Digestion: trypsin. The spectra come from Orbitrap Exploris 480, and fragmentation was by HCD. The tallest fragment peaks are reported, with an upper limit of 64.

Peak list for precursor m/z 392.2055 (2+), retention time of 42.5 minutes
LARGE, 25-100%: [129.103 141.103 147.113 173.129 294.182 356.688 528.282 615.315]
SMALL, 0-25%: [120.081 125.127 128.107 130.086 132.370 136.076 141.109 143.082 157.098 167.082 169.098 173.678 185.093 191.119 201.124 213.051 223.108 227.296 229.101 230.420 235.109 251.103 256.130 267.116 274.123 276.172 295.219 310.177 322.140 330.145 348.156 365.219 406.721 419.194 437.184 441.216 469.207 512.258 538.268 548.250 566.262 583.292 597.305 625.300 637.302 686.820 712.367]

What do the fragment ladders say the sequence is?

Precursor (2+) at m/z 392.2055: neutral mass 782.396 Da.

y ladder, read from the C-terminal end, beginning with water plus a proton (19.018):
y1 147.113: +128.095 = K
y2 294.182: +147.069 = F
y3 365.219: +71.037 = A
y4 528.282: +163.063 = Y
y5 615.315: +87.033 = S
y6 712.367: +97.052 = P
Subtracting the last y ion from MH+: 71.04 = A

Reading the b ions from the N-terminus, with a proton (1.007) as the start:
b2 169.098: +168.091 = maybe A + P; order not shown
b3 256.130: +87.032 = S
b4 419.194: +163.064 = Y
b6 637.302: +218.108 = maybe A + F; order not shown
What is left from the last b ion to MH+ less water: 128.09 = K

Match: APSYAFK, calculated mass 782.396 Da.

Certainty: 99%
Interpreted peaks: 147.113 -> y_1+ | 294.182 -> y_2+ | 365.219 -> y_3+ | 528.282 -> y_4+ | 615.315 -> y_5+ | 712.367 -> y_6+ | 356.688 -> y_6++ | 169.098 -> b_2+ | 256.130 -> b_3+ | 419.194 -> b_4+ | 637.302 -> b_6+ | 129.103 -> y_1-H2O+ | 130.086 -> y_1-NH3+ | 276.172 -> y_2-H2O+ | 597.305 -> y_5-H2O+ | 141.103 -> a_2+ | 157.098 -> internal-PS-CO | 167.082 -> internal-PS-H2O | 185.093 -> internal-PS | 223.108 -> internal-SY-CO | 235.109 -> internal-YA | 251.103 -> internal-SY | 322.140 -> internal-SYA | 330.145 -> internal-PSY-H2O | 348.156 -> internal-PSY | 469.207 -> internal-SYAF | 566.262 -> internal-PSYAF | 120.081 -> F immonium | 136.076 -> Y immonium